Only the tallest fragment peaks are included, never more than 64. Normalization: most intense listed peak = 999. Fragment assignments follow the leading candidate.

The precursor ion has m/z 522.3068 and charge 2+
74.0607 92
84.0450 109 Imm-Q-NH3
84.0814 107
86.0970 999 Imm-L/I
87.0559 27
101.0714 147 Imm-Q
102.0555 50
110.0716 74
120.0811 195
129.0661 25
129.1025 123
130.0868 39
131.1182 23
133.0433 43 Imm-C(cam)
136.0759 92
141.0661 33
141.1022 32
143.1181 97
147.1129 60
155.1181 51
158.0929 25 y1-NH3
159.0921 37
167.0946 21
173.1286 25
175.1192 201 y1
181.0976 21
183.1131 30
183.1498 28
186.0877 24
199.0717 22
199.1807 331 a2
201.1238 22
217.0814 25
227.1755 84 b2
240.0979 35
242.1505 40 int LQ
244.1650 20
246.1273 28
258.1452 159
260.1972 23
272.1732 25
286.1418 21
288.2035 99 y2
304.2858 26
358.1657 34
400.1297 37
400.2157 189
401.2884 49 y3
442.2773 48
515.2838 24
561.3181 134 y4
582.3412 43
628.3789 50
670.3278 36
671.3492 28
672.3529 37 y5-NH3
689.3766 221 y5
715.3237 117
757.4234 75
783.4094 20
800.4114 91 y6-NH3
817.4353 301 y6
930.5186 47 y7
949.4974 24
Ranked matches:
#1 LLQQC[Carbamidomethyl]LLR (near certain, 99%)
Modifications: carbamidomethylation on C5 | Intensity explained: 55% | Backbone bonds with an ion: 7 of 7 | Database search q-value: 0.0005 | Protein: holo-[acyl-carrier-protein] synthase (TGGT1_214440, A0A125YH67) | Protein's organism: Toxoplasma gondii | Observed mass: 1042.599 Da

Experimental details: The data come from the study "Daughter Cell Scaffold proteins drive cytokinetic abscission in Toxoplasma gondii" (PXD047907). The origin of the sample is Toxoplasma gondii GT1. The sample: material: tachyzoites. The proteins underwent trypsin digestion. What were the spectra measured on? Q Exactive.